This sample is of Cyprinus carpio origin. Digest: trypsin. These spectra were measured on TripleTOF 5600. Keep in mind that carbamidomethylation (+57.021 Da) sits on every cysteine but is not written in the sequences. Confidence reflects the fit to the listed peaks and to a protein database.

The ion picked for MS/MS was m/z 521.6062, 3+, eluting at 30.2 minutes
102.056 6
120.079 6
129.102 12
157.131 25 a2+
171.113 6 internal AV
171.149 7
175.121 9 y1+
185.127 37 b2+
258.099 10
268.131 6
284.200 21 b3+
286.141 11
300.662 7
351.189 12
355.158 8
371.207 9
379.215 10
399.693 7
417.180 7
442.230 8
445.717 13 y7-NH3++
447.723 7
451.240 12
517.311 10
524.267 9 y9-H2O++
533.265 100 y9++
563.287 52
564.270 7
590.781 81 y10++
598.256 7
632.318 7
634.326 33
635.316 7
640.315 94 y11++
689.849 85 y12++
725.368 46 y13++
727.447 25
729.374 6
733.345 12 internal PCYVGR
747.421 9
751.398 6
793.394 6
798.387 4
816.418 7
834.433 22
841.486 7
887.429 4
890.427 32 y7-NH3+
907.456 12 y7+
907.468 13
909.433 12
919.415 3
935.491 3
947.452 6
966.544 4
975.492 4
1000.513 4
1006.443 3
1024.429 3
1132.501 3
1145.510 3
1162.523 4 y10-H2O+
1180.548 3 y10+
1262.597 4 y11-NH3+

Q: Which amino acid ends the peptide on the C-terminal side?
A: R, that is, arginine.

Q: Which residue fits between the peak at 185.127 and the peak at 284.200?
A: Observed 99.073, residue mass 99.068, matched to valine (V).

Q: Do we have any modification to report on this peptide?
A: No reportable modification.

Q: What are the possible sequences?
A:
- LAVVDGTPCYVGRR (confidence 99%)

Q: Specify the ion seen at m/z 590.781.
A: The ion at m/z 590.781 is y10++, corresponding to the last 10 residues (DGTPCYVGRR), charge 2+.

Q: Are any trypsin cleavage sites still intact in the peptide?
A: 1 in total, after R13.